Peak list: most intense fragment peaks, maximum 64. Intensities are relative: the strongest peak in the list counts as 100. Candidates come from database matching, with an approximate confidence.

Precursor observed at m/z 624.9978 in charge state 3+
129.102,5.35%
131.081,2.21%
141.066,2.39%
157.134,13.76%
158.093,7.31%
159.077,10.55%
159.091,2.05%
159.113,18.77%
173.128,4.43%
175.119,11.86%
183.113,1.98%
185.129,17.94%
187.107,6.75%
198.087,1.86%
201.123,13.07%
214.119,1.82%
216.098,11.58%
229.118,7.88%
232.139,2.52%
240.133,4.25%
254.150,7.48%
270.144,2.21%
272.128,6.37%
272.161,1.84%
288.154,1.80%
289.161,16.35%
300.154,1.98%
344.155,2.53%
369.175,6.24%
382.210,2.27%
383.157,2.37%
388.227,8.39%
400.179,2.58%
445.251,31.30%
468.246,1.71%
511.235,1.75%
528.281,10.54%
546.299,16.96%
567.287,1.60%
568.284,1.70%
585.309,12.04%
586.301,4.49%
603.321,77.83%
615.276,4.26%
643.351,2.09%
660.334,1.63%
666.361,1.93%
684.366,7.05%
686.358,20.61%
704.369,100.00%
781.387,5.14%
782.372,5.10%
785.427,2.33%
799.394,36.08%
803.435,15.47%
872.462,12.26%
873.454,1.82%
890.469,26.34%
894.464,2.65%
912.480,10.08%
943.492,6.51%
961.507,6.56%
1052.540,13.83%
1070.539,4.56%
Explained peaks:
* 131.081 = internal AS-CO
* 141.066 = internal AS-H2O
* 157.134 = a2
* 158.093 = y1-NH3
* 159.077 = internal AS
* 159.113 = internal SV-CO
* 173.128 = internal VT-CO
* 175.119 = y1
* 183.113 = internal VT-H2O
* 185.129 = b2
* 187.107 = internal SV
* 198.087 = internal SQ-H2O
* 201.123 = internal VT
* 214.119 = internal GVG
* 216.098 = internal SQ
* 229.118 = internal DL
* 232.139 = y2
* 254.150 = b3-H2O
* 270.144 = internal SVT-H2O
* 272.161 = b3
* 288.154 = internal SVT
* 289.161 = y3
* 300.154 = internal DLA
* 344.155 = internal SQQ
* 382.210 = b4-H2O
* 388.227 = y4
* 400.179 = internal QGVD
* 445.251 = y5
* 528.281 = b5
* 546.299 = y6
* 567.287 = b6-H2O
* 586.301 = y7-NH3
* 603.321 = y7
* 666.361 = b7-H2O
* 684.366 = b7
* 686.358 = y8-H2O
* 704.369 = y8
* 781.387 = b8-H2O
* 782.372 = b8-NH3
* 785.427 = y9-H2O
* 799.394 = b8
* 803.435 = y9
* 872.462 = y10-H2O
* 873.454 = y10-NH3
* 890.469 = y10
* 894.464 = b9-H2O
* 912.480 = b9
* 943.492 = y11-H2O
* 961.507 = y11
* 1052.540 = b11-H2O
* 1070.539 = b11
Putative peptide: LASQQGVDLASVTGTGVGGR [0.99]
Modifications: none
Molecular formula: C77H133N25O29
Calculated mass: 1871.9701 Da
Backbone bonds with an ion: 16 of 19
Measured neutral mass: 1871.972 Da
Stretches of unproven order: L1-A2, G6-V7

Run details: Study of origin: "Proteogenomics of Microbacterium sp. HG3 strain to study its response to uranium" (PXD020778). Organism(s): Microbacterium sp. Recorded for this sample: strain: HG3. Protein digestion was performed with trypsin. For these measurements the instrument was Q Exactive HF.